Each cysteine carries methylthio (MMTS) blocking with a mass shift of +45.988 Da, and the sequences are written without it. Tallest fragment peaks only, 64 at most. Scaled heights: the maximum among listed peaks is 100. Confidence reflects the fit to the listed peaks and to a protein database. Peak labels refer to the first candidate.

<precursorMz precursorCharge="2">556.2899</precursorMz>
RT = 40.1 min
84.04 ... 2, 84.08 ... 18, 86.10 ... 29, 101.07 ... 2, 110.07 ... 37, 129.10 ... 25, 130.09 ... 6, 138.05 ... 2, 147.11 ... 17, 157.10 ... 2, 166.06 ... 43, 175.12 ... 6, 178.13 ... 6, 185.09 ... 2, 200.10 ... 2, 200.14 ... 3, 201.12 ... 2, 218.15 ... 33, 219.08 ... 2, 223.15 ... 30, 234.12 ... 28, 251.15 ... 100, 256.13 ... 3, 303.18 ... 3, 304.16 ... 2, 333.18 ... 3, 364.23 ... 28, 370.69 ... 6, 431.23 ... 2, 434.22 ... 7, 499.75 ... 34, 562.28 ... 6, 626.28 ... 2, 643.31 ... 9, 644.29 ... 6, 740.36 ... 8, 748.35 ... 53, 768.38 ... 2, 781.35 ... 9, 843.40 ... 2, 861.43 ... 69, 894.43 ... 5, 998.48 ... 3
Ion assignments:
m/z 147.11: y1
m/z 218.15: y2
m/z 333.18: y3
m/z 434.22: y4
m/z 562.28: y5
m/z 748.35: y7
m/z 861.43: y8
m/z 499.75: y9(2+)
m/z 251.15: b2
m/z 364.23: b3
m/z 894.43: b8
m/z 129.10: y1-H2O
m/z 130.09: y1-NH3
m/z 200.14: y2-H2O
m/z 201.12: y2-NH3
m/z 223.15: a2
m/z 84.04: E-H2O immonium
m/z 84.08: K-NH3 immonium
m/z 86.10: L/I immonium
m/z 101.07: Q immonium
m/z 110.07: H immonium
Best hit: IHLGEQTDAK - 99%
Mods: none
Monoisotopic mass: 1110.5669 Da
Mass error: -1.5 ppm
Matched intensity: 77%
Source protein: Midasin (MDN1, Q12019)
Position in protein: 341-350
Organism: Saccharomyces cerevisiae

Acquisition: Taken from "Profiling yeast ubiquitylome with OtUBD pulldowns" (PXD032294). Species: Saccharomyces cerevisiae. Conditions of this sample: material: whole cell lysate, affinity pulldown eluate; medium: YPD; time: mid-exponential phase. Proteins were cut into peptides with trypsin. These spectra were measured on Q Exactive.